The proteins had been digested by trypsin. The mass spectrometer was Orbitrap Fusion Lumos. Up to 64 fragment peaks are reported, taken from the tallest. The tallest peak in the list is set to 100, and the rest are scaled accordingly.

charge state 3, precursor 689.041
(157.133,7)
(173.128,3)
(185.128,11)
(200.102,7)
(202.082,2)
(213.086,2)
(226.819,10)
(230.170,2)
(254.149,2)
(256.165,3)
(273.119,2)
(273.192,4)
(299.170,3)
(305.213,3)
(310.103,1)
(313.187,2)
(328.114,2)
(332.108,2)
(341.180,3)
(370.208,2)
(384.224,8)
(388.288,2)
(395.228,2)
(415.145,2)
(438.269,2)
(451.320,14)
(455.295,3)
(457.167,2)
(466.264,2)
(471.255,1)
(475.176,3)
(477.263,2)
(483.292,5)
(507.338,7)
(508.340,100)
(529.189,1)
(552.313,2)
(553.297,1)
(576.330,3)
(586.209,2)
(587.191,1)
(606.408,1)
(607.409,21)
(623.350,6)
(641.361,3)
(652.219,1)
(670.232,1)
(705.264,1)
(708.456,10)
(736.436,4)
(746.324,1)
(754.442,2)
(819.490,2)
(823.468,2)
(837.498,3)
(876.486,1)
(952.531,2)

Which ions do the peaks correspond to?
y1 +K(tmtpro) 451.32, y2 +G 508.34, y3 +V 607.41, y4 +T 708.46, y5 +E 837.50, y6 +D 952.53, b2 +AI 185.13, b3 +A 256.17, b4 +Q 384.22, b5 +V 483.29, b7 +GT 641.36, b8 +I 754.44, y5-H2O 819.49, b5-NH3 466.26, b7-H2O 623.35, b8-H2O 736.44, b9-H2O 823.47, a2 157.13, a5 455.30, internal AQ 200.10, internal NS 202.08, internal SAN 273.12, internal AQV 299.17, internal IAQ 313.19, internal SDE 332.11, intact tag 305.21

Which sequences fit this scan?
AIAQVGTISANSDETVGK(tmtpro) (prob. 99%)

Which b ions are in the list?
b2, b3, b4, b5, b7 and b8.

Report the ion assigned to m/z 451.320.
That peak, m/z 451.320, is y1: the last residue (K), charge 1+.

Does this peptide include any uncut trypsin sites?
Count: 0.